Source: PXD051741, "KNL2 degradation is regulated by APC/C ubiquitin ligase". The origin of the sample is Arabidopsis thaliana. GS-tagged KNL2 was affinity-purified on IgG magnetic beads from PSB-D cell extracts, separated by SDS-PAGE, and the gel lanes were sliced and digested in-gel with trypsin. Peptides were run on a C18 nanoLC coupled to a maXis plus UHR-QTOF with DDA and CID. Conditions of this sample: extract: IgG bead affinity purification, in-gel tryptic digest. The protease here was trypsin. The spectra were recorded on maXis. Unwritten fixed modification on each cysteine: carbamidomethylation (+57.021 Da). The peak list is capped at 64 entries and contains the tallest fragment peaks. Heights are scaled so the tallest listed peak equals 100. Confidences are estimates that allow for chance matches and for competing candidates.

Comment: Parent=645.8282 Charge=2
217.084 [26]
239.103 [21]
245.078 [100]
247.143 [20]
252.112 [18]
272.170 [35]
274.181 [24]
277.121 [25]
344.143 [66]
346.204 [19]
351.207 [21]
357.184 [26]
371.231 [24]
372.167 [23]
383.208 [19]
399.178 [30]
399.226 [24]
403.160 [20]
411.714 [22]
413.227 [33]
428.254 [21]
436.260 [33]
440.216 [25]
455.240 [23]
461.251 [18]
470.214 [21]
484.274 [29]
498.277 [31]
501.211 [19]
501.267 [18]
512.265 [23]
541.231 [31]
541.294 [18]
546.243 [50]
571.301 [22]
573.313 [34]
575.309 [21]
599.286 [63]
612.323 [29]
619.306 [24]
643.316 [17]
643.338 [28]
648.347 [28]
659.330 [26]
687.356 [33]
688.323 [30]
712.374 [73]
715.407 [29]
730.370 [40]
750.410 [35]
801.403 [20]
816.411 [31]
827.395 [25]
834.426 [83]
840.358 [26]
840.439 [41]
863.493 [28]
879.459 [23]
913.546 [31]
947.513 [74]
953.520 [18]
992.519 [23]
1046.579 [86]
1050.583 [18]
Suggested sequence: DEVLFNHFAAK
Confidence in the match: 99%
Formula: C60H87N15O17
Precursor error: +1.1 ppm
Share of listed intensity explained: 33%
Observed mass: 1289.642 Da
Peaks accounted for:
y4: 436.260
y5: 573.313
y6: 687.356
y7: 834.426
y8: 947.513
y9: 1046.579
b2: 245.078
b3: 344.143
a2: 217.084
FNH internal: 399.178
NHFA internal: 470.214
LFNH internal: 512.265
FNHF internal: 546.243